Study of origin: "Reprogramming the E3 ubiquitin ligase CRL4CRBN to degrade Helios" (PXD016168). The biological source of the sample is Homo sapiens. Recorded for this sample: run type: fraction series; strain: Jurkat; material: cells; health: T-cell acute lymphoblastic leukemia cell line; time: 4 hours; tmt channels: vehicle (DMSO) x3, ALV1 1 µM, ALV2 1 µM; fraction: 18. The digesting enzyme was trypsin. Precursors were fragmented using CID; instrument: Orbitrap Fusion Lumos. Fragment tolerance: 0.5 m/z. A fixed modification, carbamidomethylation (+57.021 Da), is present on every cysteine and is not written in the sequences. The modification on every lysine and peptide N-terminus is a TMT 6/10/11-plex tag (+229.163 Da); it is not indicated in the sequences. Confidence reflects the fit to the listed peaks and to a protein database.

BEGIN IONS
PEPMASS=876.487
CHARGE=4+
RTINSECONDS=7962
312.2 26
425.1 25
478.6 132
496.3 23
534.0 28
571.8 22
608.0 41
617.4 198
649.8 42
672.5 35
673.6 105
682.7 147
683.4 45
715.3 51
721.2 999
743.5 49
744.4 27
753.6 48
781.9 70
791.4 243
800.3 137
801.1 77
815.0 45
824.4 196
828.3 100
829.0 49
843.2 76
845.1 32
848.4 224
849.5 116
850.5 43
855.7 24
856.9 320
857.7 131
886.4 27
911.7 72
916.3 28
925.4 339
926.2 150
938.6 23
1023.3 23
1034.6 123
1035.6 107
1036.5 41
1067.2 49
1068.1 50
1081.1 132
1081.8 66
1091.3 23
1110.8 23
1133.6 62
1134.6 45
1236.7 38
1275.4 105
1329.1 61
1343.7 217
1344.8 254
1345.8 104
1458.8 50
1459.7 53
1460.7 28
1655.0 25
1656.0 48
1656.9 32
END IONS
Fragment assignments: 848.4 (y7); 1034.6 (y9); 1133.6 (y10); 1343.7 (y12); 672.5 (y12++); 1458.8 (y13); 1655.0 (y15); 828.3 (y15++); 673.6 (y18+++); 478.6 (b4++); 608.0 (b7++); 800.3 (b11++); 856.9 (b12++); 925.4 (b13++); 1023.3 (b15++); 682.7 (b15+++); 1081.1 (b16++); 721.2 (b16+++); 938.6 (b4-NH3); 1656.0 (b27-H2O++); 849.5 (y7 iso1); 1134.6 (y10 iso1); 1459.7 (y13 iso1)
Suggested sequence: RKPDGTTTLGLLHPVDPIVGEPGYCPVR
Match confidence: near certain
Modified residues: only the fixed ones
Molecular formula: C151[13C]8H258N40[15N]2O44S
Share of listed intensity explained: 55%
Protein match: Bromodomain-containing protein 7 (BRD7, Q9NPI1)
Taxon: Homo sapiens
Order not shown by the fragments: R1-D4, G5-T7, T8-G10, P14-V15, P17-I18, G20-E21, P22-R28